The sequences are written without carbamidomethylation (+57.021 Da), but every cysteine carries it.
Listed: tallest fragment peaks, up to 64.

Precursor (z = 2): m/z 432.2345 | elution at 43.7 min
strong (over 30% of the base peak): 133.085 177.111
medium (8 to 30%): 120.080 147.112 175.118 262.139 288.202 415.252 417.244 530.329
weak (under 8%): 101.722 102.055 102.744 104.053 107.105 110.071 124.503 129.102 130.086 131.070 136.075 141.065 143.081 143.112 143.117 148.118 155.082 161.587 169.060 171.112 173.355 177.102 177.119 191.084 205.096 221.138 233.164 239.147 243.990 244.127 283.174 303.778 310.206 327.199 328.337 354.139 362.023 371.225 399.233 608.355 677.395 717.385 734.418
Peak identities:
m/z 175.118: y(1)
m/z 288.202: y(2)
m/z 417.244: y(3)
m/z 530.329: y(4)
m/z 677.395: y(5)
m/z 734.418: y(6)
m/z 399.233: y(3)-18
m/z 717.385: y(6)-17
m/z 169.060: b(2)-18
m/z 102.055: a(1)
m/z 120.080: imm(F)
Match: EGFLEIR (confidence 99%)
Mods: none; Error: -0.5 ppm; Intensity explained: 23%; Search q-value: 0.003; From protein: Hemicentin-2-like (LOC116300647, A0A6P8IFA8); Residues: 795-801; Neutral mass: 862.454 Da

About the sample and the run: The sample material stems from Actinia fragacea. Sample conditions: extract: SDT buffer protein extract, trypsin digest. The enzyme used for digestion was trypsin. Fragmentation: HCD; instrument: Q Exactive HF.